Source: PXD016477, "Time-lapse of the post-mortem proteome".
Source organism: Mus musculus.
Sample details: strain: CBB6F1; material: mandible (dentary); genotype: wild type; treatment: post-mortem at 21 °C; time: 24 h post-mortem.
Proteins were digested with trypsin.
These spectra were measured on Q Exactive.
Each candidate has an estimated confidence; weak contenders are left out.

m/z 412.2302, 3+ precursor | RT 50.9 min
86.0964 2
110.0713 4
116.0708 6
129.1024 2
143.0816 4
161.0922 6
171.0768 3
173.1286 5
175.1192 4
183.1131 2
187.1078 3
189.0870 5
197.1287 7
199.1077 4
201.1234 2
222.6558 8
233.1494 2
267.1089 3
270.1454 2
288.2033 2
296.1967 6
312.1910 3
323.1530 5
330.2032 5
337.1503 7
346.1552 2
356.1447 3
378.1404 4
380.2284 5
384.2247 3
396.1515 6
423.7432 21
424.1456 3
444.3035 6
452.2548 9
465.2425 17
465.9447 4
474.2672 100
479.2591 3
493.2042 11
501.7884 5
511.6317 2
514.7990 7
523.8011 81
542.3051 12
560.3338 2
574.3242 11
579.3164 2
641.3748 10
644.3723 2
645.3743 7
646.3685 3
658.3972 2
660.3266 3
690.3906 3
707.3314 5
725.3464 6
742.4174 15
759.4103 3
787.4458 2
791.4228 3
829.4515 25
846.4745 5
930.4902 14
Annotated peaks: 175.1192 is y1, 288.2033 is y2, 444.3035 is y3, 222.6558 is y3++, 658.3972 is y5, 380.2284 is y6++, 846.4745 is y7, 423.7432 is y7++, 474.2672 is y8++, 523.8011 is y9++, 574.3242 is y10++, 189.0870 is b2, 542.3051 is y4-NH3, 641.3748 is y5-NH3, 742.4174 is y6-NH3, 829.4515 is y7-NH3, 514.7990 is y9-H2O++, 171.0768 is b2-H2O, 270.1454 is b3-H2O, 465.2425 is b9-H2O++, 161.0922 is a2, 173.1286 is internal-TV-CO, 183.1131 is internal-TV-H2O, 201.1234 is internal-TV, 86.0964 is imm L/I
Best candidate: STVTSTVDRLR (99%)
Mods: none
Bonds covered: 9 of 10
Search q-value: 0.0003
From protein: Collagenase 3 (Mmp13, P33435)
Taxon: Mus musculus
Measured neutral mass: 1233.669 Da